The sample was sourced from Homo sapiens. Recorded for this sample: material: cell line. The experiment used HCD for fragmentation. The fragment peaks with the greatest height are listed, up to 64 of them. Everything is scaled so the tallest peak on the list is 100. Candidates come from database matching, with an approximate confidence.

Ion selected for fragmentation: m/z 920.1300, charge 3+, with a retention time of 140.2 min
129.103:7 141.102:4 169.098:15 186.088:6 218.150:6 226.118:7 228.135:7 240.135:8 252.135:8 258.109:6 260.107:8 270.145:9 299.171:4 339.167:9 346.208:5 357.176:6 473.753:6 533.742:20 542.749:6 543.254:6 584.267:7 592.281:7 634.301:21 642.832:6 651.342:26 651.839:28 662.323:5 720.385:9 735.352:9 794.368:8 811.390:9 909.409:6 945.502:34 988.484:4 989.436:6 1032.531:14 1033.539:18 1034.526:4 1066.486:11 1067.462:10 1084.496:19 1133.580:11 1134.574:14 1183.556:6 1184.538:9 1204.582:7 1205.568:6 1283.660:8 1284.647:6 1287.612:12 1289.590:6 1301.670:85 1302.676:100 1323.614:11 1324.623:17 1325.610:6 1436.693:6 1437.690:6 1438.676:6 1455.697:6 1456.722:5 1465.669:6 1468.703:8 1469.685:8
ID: RTQPSSGVDSAVGTLPATSPQSTSVQAK isolated at M+1, possible; RTQ[Deamidated]PSSGVDSAVGTLPATSPQSTSVQAK, unlikely
Either deamidation, or the instrument picked a heavier isotope.
Protein: Treacle protein (TCOF1, Q13428)
Peak annotations (top candidate):
  1302.676 y13 13C
  1301.670 y13
  945.502 y9
  651.839 y13²⁺ 13C
  651.342 y13²⁺
  1033.539 y10 13C
  1032.531 y10
  1134.574 y11 13C
  1133.580 y11
  270.145 PAT internal
  720.385 y7
  252.135 PAT-H2O internal
  1283.660 y13-H2O
  129.103 y1-H2O
  228.135 AVG internal
  1284.647 y13-NH3
  218.150 y2
  642.832 y13-NH3²⁺
  357.176 PATS internal
  346.208 y3
  299.171 VQA internal